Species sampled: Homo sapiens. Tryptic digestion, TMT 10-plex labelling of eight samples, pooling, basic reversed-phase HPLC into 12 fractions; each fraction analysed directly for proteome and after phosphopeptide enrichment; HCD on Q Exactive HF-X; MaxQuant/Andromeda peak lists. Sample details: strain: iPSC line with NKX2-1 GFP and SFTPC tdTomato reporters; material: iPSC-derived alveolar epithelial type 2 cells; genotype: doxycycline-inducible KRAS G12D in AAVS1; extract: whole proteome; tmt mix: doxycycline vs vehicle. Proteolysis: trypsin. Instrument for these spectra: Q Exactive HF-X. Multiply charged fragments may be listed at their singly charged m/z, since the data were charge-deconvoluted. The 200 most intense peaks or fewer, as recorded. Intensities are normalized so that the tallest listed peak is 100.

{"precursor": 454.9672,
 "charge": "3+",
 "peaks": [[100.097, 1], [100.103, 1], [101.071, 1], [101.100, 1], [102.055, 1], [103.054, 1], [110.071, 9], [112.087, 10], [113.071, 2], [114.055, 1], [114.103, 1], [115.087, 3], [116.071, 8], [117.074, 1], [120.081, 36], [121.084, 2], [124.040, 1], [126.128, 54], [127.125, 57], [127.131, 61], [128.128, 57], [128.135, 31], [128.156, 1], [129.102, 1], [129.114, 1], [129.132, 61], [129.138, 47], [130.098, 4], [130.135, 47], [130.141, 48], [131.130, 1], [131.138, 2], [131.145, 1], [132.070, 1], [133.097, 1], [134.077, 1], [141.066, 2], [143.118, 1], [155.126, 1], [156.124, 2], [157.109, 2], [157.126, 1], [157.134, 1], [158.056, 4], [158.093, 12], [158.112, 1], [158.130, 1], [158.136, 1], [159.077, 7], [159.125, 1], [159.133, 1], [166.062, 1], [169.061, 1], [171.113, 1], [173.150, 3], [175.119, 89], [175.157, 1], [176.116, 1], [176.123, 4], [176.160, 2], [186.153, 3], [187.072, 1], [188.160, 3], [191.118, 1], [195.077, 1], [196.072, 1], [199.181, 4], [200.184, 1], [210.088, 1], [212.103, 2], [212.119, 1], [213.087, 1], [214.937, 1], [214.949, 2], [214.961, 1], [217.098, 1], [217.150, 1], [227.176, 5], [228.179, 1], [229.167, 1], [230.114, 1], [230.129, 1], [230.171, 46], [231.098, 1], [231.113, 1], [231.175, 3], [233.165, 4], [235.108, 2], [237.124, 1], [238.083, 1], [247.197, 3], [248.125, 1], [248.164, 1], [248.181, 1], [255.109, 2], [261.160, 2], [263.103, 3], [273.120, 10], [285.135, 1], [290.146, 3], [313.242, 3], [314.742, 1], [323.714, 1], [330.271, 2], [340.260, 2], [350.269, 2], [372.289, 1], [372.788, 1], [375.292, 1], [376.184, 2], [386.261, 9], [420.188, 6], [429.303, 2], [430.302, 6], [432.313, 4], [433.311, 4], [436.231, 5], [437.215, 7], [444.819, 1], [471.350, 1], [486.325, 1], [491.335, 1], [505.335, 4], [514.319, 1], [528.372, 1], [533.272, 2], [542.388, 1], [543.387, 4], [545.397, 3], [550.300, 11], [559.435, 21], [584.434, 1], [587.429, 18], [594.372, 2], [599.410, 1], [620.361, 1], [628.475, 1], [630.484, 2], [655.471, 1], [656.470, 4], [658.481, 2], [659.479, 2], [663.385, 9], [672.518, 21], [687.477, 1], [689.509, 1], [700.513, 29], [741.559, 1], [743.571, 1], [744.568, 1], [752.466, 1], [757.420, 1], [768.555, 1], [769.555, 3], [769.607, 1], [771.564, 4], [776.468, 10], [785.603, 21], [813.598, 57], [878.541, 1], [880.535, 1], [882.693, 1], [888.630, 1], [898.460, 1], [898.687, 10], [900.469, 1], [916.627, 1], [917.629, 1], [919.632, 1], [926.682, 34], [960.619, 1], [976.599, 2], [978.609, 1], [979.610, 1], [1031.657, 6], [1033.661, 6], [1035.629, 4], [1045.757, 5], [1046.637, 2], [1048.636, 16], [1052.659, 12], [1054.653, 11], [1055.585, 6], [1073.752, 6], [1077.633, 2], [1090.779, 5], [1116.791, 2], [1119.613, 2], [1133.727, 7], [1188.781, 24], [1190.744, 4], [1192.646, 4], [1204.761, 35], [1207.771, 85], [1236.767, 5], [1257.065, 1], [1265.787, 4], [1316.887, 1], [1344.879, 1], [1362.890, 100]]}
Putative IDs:
1) [TMT6plex]-K[TMT6plex]LLLFDR: 0.99
Mods: a TMT 6/10/11-plex tag on the N-terminus and a TMT 6/10/11-plex tag on K1 | Elemental formula: C59[13C]8H113N13[15N]2O14 | Calculated mass: 1361.8801 Da | Precursor error: -0.2 ppm | Explained intensity: 72% | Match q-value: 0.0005 | Source protein: 17S U2 SnRNP complex component HTATSF1 (HTATSF1, O43719) | Taxon: Homo sapiens | Observed mass: 1361.880 Da
Assignments: 175.119 (y1+ +R), 290.146 (y2+ +D), 437.215 (y3+ +F), 550.300 (y4+ +L), 663.385 (y5+ +L), 776.468 (y6+ +L), 587.429 (b1+ +[TMT6plex]-K[TMT6plex]), 700.513 (b2+ +L), 813.598 (b3+ +L), 926.682 (b4+ +L), 1073.752 (b5+ +F), 1188.781 (b6+ +D), 157.109 (y1-H2O+), 158.093 (y1-NH3+), 273.120 (y2-NH3+), 420.188 (y3-NH3+), 533.272 (y4-NH3+), 528.372 (b5-H2O++), 559.435 (a1+), 672.518 (a2+), 785.603 (a3+), 898.687 (a4+), 1045.757 (a5+), 1362.890 (prec+), 199.181 (internal LL-CO), 227.176 (internal LL), 233.165 (internal LF-CO), 235.108 (internal FD-CO), 261.160 (internal LF), 263.103 (internal FD), 340.260 (internal LLL), 112.087 (imm. R-NH3), 120.081 (imm. F), 129.114 (imm. R), 230.171 (cleaved tag), 126.128 (reporter), 127.125 (reporter), 127.131 (reporter), 128.128 (reporter), 128.135 (reporter), 129.132 (reporter), 129.138 (reporter), 130.135 (reporter), 130.141 (reporter), 131.138 (reporter), 131.145 (reporter), 121.084 (imm. F 13C), 176.123 (y1+ 13C), 200.184 (internal LL-CO 13C), 228.179 (internal LL 13C), 231.175 (cleaved tag 13C)